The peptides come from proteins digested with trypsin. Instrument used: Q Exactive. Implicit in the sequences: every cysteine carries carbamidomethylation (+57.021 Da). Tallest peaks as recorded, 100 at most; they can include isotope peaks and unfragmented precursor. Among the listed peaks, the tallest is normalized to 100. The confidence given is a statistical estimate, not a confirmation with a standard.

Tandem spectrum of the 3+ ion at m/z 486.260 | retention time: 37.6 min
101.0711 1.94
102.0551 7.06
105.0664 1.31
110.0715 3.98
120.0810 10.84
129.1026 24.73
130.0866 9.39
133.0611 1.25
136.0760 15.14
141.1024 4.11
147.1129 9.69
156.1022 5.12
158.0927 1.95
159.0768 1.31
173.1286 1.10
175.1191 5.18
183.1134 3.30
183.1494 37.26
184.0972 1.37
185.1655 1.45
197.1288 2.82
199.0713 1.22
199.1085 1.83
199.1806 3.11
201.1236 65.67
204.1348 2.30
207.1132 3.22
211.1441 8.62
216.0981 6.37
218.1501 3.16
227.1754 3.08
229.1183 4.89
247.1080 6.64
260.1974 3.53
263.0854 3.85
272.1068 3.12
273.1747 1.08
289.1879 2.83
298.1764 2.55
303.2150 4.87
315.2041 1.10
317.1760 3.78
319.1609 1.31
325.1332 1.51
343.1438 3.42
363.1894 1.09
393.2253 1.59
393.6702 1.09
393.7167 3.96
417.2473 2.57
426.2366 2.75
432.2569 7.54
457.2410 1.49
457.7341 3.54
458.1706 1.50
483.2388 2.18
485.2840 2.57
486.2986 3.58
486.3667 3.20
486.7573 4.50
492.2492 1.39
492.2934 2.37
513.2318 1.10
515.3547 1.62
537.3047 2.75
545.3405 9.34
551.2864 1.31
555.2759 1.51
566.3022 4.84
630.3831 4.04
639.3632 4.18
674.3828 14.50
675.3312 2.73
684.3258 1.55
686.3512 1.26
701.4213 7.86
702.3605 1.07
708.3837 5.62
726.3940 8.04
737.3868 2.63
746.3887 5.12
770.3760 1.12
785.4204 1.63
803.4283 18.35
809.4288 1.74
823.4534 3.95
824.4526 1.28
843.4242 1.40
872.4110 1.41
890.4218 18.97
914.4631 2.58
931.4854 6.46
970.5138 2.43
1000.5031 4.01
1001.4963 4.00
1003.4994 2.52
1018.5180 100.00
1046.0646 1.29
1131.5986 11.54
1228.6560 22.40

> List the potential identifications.
DIPISQEEIERK (prob. 0.99)

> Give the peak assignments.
{"147.1129": "y1 +K", "303.2150": "y2 +R", "432.2569": "y3 +E", "545.3405": "y4 +I", "273.1747": "y4(2+)", "674.3828": "y5 +E", "803.4283": "y6 +E", "931.4854": "y7 +Q", "1018.5180": "y8 +S", "1131.5986": "y9 +I", "566.3022": "y9(2+)", "1228.6560": "y10 +P", "229.1183": "b2 +DI", "129.1026": "y1-H2O", "130.0866": "y1-NH3", "785.4204": "y6-H2O", "914.4631": "y7-NH3", "457.2410": "y7-H2O(2+)", "457.7341": "y7-NH3(2+)", "1000.5031": "y8-H2O", "201.1236": "a2", "298.1764": "a3", "183.1494": "internal IP-CO", "211.1441": "internal IP", "216.0981": "internal SQ", "426.2366": "internal PISQ", "555.2759": "internal PISQE", "101.0711": "Q immonium", "102.0551": "E immonium"}

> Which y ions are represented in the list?
y1, y2, y3, y4, y5, y6, y7, y8, y9 and y10.

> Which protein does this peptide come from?
Nitroreductase family protein (FUT82_08400, A0A0B7H142, Treponema phagedenis), residues 19 to 30.